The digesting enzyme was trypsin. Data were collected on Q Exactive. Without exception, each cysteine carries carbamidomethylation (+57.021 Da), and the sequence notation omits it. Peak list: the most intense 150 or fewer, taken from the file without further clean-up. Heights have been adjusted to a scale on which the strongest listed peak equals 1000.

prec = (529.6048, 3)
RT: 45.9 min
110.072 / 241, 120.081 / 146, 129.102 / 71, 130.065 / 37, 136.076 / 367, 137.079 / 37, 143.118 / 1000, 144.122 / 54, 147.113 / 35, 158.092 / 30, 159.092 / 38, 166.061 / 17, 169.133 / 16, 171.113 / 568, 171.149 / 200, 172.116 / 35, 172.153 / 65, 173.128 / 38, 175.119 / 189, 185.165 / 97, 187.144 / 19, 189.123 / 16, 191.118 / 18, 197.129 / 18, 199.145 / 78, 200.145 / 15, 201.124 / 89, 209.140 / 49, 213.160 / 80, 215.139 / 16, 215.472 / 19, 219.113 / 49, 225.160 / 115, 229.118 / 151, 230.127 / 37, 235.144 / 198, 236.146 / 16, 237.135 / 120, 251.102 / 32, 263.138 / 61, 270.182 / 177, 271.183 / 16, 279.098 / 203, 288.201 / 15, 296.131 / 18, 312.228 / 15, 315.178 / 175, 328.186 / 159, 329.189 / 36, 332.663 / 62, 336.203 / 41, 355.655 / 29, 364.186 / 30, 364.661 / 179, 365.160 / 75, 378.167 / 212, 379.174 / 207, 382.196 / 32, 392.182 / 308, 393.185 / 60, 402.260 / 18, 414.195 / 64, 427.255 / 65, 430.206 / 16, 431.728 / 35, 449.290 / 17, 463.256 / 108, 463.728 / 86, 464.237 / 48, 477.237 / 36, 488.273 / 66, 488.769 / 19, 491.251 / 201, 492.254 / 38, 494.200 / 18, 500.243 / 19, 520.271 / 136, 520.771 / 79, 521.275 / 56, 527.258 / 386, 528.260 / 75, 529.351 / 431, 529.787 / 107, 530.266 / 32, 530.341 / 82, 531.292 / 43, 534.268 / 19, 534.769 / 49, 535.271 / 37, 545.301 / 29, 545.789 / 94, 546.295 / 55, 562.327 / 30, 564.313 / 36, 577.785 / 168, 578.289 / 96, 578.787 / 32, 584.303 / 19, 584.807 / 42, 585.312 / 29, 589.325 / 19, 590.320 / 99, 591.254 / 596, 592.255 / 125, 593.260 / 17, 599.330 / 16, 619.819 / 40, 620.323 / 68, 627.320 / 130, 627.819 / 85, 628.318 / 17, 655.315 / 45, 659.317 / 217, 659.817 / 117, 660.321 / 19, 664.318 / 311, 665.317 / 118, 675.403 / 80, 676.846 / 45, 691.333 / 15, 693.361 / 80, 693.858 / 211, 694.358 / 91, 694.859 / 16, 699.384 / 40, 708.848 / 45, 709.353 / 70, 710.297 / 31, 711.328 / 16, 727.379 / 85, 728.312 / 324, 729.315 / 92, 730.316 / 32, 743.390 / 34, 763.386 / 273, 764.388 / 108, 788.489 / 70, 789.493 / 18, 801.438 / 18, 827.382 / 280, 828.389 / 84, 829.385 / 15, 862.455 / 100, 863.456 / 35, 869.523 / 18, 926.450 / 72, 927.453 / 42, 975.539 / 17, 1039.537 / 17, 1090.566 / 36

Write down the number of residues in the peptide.
14 residues long.

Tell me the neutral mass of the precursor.
(m/z − 1.00728) × 3 = 1585.793 Da.

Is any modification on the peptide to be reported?
Yes, record oxidation on M13.

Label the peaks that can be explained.
y1 +R 175.12, y4 +DGM[Oxidation] 494.20, y5 +P 591.25, y5(2+) 296.13, y6 +H 728.31, y6(2+) 364.66, y7 +V 827.38, y7(2+) 414.20, y8 +V 926.45, y8(2+) 463.73, y9 +L 1039.54, y9(2+) 520.27, y10(2+) +D 577.79, y11(2+) +Y 659.32, y12(2+) +V 708.85, b2 +GL 171.11, b3 +V 270.18, y1-NH3 158.09, y3-CH4SO 315.18, y4-CH4SO 430.21, y5-CH4SO 527.26, y6-CH4SO 664.32, y6-H2O 710.30, y6-CH4SO(2+) 332.66, y6-H2O(2+) 355.66, y7-CH4SO 763.39, y7-CH4SO(2+) 382.20, y8-CH4SO 862.46, y8-CH4SO(2+) 431.73, y9-CH4SO 975.54, y9-CH4SO(2+) 488.27, y10-CH4SO 1090.57, y10-CH4SO(2+) 545.79, y11-CH4SO(2+) 627.32, a2 143.12, internal VV-CO 171.15, internal LV-CO 185.17, internal VV 199.15, internal DL-CO 201.12, internal VH-CO 209.14, internal LV 213.16, internal DL 229.12, internal VY-CO 235.14, internal VH 237.14, internal YD-CO 251.10, internal VY 263.14, internal YD 279.10, internal LVV 312.23, internal DLV 328.19, internal VVH 336.20, internal VYD 378.17, internal YDL 392.18, internal DLVV 427.26, internal LVVH 449.29, internal LVYD 491.25, imm. H 110.07, imm. Y 136.08, imm. Y+i 137.08, a2+i 144.12, b2+i 172.12, internal VV-CO+i 172.15, internal VV+i 200.15, internal VY-CO+i 236.15, b3+i 271.18, internal DLV+i 329.19, y6(2+)+i 365.16, internal YDL+i 393.19, internal LVYD+i 492.25, y9(2+)+i 520.77, y9(2+)+2i 521.28, y5-CH4SO+i 528.26, y10-CH4SO(2+)+i 546.30, y10(2+)+i 578.29, y10(2+)+2i 578.79, y5+i 592.26, y5+2i 593.26, y11-CH4SO(2+)+i 627.82, y11-CH4SO(2+)+2i 628.32, y11(2+)+i 659.82, y11(2+)+2i 660.32, y6-CH4SO+i 665.32, y12(2+)+i 709.35, y6+i 729.32, y6+2i 730.32, y7-CH4SO+i 764.39, y7+i 828.39, y8-CH4SO+i 863.46, y8+i 927.45

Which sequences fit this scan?
GLVYDLVVHPDGM[Oxidation]R
Assignment confidence: almost certain, 99%

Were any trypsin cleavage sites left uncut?
The peptide contains none.

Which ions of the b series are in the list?
b2 and b3.

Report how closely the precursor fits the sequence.
Calc. m/z 529.6047, error +0.2 ppm.

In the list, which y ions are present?
y1, y4, y5, y6, y7, y8, y9, y10, y11 and y12.